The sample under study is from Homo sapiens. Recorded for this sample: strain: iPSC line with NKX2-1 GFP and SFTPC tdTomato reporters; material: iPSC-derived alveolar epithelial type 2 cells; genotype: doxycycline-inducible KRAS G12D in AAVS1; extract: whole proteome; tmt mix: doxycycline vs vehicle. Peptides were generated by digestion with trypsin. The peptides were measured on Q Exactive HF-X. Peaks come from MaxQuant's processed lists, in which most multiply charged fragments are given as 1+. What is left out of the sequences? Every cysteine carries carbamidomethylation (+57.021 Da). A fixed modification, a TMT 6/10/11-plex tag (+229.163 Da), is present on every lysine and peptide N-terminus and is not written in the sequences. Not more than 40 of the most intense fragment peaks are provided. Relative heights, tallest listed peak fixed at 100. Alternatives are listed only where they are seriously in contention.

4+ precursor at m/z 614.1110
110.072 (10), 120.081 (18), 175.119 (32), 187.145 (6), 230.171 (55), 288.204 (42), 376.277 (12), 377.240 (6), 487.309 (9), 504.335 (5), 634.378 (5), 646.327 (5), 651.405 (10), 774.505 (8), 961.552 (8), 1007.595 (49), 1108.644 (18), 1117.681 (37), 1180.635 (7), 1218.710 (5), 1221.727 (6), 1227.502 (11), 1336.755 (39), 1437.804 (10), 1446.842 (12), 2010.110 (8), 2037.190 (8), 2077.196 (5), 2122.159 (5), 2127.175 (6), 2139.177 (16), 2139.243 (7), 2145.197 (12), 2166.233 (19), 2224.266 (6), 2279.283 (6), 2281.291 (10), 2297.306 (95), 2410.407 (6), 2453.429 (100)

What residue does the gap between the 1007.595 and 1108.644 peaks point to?
The two peaks differ by 101.049; this matches threonine (T), residue mass 101.048.

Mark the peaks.
y1 at 175.119 | y2 at 288.204 | y4 at 774.505 | y7 at 1117.681 | y10 at 1446.842 | y14 at 2077.196 | b1 at 377.240 | b5 at 1007.595 | b6 at 1108.644 | b7 at 1221.727 | b8 at 1336.755 | b9 at 1437.804 | b12 at 2037.190 | b13 at 2166.233 | precursor at 2453.429 | internal-EK at 487.309 | immonium F at 120.081 | tag ion at 230.171

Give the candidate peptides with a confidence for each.
FSKADTIDTIEKEIR (confidence 0.99)

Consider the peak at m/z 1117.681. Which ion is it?
The ion y7 accounts for m/z 1117.681: the last 7 residues (TIEKEIR), charge 1+.

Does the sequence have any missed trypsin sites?
2 (after K3 and K12).